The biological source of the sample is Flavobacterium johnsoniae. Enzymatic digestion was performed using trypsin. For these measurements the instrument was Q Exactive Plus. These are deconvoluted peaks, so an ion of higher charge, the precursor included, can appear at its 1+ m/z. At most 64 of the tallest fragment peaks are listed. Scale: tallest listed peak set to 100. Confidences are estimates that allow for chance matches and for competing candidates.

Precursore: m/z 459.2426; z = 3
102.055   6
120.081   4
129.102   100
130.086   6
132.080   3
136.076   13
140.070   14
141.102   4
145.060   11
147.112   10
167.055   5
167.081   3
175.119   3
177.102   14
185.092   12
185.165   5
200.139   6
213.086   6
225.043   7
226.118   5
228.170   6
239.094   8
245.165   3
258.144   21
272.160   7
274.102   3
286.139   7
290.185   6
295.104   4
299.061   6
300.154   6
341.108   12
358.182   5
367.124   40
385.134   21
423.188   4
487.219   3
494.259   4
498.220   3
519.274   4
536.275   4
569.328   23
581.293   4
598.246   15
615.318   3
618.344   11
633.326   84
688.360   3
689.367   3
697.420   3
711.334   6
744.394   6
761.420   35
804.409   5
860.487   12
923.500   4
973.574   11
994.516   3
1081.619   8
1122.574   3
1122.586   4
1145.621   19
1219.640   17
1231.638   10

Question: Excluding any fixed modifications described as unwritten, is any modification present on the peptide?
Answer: Yes, modified as follows: carbamidomethylation on D3 and oxidation on M9.

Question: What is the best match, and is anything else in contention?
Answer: ETD[Carbamidomethyl]IVKPLM[Oxidation]EK, 0.85

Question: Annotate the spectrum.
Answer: y1+ = 147.112, y3+ = 423.188, y4+ = 536.275, y5+ = 633.326, y6+ = 761.420, y7+ = 860.487, y8+ = 973.574, y9+ = 1145.621, y1-H2O+ = 129.102, y1-NH3+ = 130.086, y2-H2O+ = 258.144, y5-CH4SO+ = 569.328, y6-CH4SO+ = 697.420, y6-NH3+ = 744.394, y9-CH4SO+ = 1081.619, b2-H2O+ = 213.086, b3-H2O+ = 385.134, b4-H2O+ = 498.220, a1+ = 102.055, precursor++ = 688.360, internal-PLM[Oxidation]E = 487.219

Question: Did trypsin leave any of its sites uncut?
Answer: No missed sites.

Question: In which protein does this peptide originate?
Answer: Periplasmic chaperone for outer membrane proteins Skp (SAMN05444388_101224, A0A1M5G2K7), residues 116 to 126 (not unique: other genes encoding it, 1).

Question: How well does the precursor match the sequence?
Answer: Taking 459.2428 as the calculated m/z, the error equals -0.4 ppm.

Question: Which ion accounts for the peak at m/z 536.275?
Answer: The signal at m/z 536.275 is annotated y4+: the last 4 residues (LMEK), charge 1+.